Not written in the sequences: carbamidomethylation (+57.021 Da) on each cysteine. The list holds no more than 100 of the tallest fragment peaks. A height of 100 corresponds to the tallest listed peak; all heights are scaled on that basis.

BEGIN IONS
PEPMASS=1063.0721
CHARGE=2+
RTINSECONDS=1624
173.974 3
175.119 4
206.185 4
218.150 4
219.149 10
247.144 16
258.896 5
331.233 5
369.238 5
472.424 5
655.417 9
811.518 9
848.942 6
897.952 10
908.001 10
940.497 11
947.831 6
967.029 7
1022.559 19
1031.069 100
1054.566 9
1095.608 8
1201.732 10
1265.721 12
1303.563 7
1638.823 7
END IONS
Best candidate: FVIENEQGLHM[Oxidation]RPAGVLAK, probability 90%
PTMs: oxidation on M11; Theoretical neutral mass: 2124.1150 Da; Precursor mass error: +6.9 ppm; Intensity explained: 66%; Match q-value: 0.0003; Precursor neutral mass: 2124.130 Da
Peak labels: y2 at 218.15; y3 at 331.23; y7 at 655.42; y8 at 811.52; y10 at 1095.61; y12 at 1265.72; b2 at 247.14; b14 at 1638.82; b16 2+ at 897.95; a2 at 219.15; p-CH4SO 2+ at 1031.07; p-NH3 2+ at 1054.57

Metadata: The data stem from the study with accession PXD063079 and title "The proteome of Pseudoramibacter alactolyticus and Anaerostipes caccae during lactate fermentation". Species listed for the study: Anaerostipes caccae and Pseudoramibacter alactolyticus. Mid-exponential cell pellets lysed by bead beating in deoxycholate/B-PER, TCA precipitation, reduction/alkylation, trypsin digestion, C18 tip cleanup; label-free nanoLC-MS/MS on Q Exactive, C18, positive mode, Top10 DDA. Sample details: material: cells; time: mid-exponential phase. Protein cleavage by trypsin. The instrument was Q Exactive, and the fragmentation method was HCD.